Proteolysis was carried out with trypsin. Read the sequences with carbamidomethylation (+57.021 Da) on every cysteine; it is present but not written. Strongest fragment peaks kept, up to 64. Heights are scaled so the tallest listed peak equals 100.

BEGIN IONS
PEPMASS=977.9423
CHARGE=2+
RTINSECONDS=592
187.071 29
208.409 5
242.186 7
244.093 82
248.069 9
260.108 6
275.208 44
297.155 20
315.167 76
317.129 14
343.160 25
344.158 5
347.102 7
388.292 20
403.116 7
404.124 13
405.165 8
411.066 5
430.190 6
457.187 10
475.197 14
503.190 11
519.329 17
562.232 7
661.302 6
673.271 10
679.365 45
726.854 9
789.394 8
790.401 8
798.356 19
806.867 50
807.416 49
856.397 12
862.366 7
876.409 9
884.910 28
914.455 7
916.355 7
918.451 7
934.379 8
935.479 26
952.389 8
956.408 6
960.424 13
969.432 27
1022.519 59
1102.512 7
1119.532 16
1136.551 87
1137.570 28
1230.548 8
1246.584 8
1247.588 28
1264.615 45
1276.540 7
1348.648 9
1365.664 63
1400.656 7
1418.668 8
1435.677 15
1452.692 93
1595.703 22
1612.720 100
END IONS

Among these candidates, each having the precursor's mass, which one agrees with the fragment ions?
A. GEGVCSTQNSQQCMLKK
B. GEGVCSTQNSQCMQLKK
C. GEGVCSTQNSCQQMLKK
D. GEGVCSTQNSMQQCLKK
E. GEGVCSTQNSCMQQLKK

Option: A; peptide: GEGVCSTQNSQQCMLKK. A count of matched b and y ions gives 20 for A, 18 for B, 18 for C, 17 for D and 17 for E.

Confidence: high, 99%
Peak assignments:
y13 1612.720
y12 1452.692
y9 1136.551
b3 244.093
a4 315.167
y11 1365.664
y8 1022.519
y13++ 806.867
y6 807.416
y5 679.365
y10 1264.615
y2 275.208
b2 187.071
y10-NH3 1247.588
y15++ 884.910
precursor-NH3++ 969.432
y7 935.479
b4 343.160
y13-NH3 1595.703
y3 388.292
y13-NH3++ 798.356
y4 519.329
y9-NH3 1119.532
y12-NH3 1435.677
a5 475.197
int(GVC) 317.129
y14++ 856.397
b5 503.190
y12++ 726.854
int(CS) 248.069
y15-NH3++ 876.409
y11-NH3 1348.648
int(CML) 405.165
y6-NH3 790.401
b9-NH3 916.355
int(LK) 242.186
y7-NH3 918.451
int(VC) 260.108
int(TQN) 344.158